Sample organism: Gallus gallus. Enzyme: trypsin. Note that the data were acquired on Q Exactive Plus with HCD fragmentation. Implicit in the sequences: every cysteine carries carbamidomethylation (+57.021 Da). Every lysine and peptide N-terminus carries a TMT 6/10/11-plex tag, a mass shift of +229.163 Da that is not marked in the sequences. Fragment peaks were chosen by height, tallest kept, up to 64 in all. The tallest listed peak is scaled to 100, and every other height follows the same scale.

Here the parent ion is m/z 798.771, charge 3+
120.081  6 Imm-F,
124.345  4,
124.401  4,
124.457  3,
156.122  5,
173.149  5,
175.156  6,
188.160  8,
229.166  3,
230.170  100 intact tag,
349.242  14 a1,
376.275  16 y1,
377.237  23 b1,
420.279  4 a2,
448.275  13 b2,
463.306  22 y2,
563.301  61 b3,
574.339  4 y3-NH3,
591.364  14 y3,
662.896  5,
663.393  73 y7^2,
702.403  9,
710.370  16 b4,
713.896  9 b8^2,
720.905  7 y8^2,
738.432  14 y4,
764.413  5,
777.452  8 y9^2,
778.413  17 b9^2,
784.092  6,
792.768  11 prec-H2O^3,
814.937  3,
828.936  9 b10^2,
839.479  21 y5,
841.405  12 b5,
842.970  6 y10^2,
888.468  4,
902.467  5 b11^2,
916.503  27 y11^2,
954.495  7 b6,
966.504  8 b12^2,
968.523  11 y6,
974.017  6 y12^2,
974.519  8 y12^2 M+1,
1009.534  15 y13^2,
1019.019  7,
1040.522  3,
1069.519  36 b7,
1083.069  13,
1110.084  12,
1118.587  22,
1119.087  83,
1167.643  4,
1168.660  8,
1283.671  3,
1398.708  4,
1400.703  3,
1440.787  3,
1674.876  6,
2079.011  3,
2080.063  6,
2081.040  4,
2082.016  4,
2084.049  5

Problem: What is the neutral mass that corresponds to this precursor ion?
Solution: Neutral mass: 2393.291 Da; formula: (m/z − 1.00728) × 3.

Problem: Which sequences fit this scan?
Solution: FADFMLDKETFQSK (prob. 99%)

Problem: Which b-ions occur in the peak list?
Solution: b1, b2, b3, b4, b5, b6, b7, b8, b9, b10, b11 and b12.

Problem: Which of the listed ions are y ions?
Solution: y1, y2, y3, y4, y5, y6, y7, y8, y9, y10, y11, y12 and y13.

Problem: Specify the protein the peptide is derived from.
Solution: Cell division cycle 5 like (CDC5L, A0A8V0XY25), residues 1396 to 1409.